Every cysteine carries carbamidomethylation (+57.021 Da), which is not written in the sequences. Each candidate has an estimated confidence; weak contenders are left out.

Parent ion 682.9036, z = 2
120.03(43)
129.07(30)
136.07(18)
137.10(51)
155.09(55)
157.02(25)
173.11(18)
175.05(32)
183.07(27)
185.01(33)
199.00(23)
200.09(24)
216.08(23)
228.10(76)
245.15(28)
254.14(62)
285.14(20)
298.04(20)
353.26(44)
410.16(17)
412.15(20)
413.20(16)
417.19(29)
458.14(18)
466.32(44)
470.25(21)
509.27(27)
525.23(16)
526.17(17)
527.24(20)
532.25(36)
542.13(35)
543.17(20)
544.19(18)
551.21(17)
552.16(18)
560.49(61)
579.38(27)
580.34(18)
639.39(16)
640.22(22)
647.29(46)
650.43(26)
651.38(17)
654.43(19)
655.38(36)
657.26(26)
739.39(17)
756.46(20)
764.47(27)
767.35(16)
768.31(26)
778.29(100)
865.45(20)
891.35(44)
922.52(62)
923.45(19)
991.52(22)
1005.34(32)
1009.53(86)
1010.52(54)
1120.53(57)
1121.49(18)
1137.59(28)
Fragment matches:
y1	155.09
y2	254.14
y3	353.26
y4	466.32
y5	579.38
y6	650.43
y7	764.47
y8	865.45
y9	922.52
y10	1009.53
y11	1137.59
y13++	647.29
b2	129.07
b3	228.10
y1-H2O	137.10
b9-H2O	768.31
a3	200.09
y9 isotope	923.45
y10 isotope	1010.52
Shortlist:
  AGVQSGTNALLVVK(+8): 99%
Modified residues: a heavy SILAC label on K14
Elemental formula: C53[13C]6H105N15[15N]2O19
Precursor error: +0.9 ppm
Share of listed intensity explained: 40%
Cleavages seen: 13 of 13
Protein's organism: Homo sapiens
Measured neutral mass: 1363.793 Da
Order not shown by the fragments: none

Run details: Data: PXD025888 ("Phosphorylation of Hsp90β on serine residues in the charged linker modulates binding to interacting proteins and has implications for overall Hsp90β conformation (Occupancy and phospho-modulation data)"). Sample species: Homo sapiens. MS/MS acquired on Orbitrap Fusion. Low-resolution MS/MS; allow 0.5 m/z on fragment masses.